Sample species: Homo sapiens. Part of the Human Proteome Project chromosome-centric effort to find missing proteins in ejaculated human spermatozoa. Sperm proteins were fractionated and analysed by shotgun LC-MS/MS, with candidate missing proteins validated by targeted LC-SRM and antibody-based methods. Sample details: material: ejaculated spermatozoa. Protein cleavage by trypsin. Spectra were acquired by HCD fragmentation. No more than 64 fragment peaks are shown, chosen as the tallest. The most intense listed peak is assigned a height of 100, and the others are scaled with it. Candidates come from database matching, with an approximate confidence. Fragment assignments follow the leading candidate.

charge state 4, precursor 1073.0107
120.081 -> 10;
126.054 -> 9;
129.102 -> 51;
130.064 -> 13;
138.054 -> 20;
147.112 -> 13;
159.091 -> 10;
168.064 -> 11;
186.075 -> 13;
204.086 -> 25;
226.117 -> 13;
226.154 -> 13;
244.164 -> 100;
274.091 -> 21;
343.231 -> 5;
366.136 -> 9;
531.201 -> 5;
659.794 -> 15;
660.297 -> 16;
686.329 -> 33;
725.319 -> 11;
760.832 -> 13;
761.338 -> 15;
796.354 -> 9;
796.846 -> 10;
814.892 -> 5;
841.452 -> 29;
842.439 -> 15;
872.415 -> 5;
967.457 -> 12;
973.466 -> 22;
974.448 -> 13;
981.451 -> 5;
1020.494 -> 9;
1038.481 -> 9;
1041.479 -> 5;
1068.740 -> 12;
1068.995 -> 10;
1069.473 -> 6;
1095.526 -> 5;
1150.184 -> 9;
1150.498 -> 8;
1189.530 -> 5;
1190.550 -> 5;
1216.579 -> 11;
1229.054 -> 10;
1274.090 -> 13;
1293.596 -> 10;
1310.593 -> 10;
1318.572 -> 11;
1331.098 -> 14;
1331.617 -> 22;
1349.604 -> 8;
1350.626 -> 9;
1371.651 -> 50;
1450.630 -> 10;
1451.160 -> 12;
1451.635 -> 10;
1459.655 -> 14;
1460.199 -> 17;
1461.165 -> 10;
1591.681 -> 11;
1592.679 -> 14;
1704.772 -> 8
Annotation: 244.164 [y2], 129.102 [y1-H2O], 1371.651 [y11], 686.329 [y11++], 841.452 [y7], 973.466 [b24+++], 660.297 [b10++ isotope], 761.338 [b12++ isotope], 659.794 [b10++], 1459.655 [b24++], 1331.098 [b22++], 1592.679 [b13 isotope], 760.832 [b12++], 147.112 [y1], 226.154 [y2-H2O], 226.117 [internal-PQ], 1068.740 [precursor-NH3++++], 1451.160 [b24-NH3++], 725.319 [b11++], 1318.572 [b10], 1591.681 [b13], 159.091 [imm(W)], 1068.995 [precursor-NH3++++ isotope], 1229.054 [y20++], 120.081 [imm(F)], 796.354 [b13++], 1038.481 [b17++], 1150.184 [b28+++], 1704.772 [b14], 343.231 [y3], 531.201 [internal-PC(+57.02)C(+57.02)L], 814.892 [y13++], 872.415 [y14++], 981.451 [b16++], 1189.530 [b9]
Putative peptide: EEQLREFQEEMAALKENLLEDDKEPC(+57.02)C(+57.02)LPQWSVPK 90%
Molecular formula: C185H290N48O63S3
Precursor mass error: +0.2 ppm
Matched intensity: 63%
Protein: Polyamine-modulated factor 1-binding protein 1 (PMFBP1, Q8TBY8)
Residues: 840-874
Protein's organism: Homo sapiens
Measured neutral mass: 4288.014 Da
Residues whose order the peaks leave open: E1-E9, L18-D21, K23-E24, P25-L28, P29-S32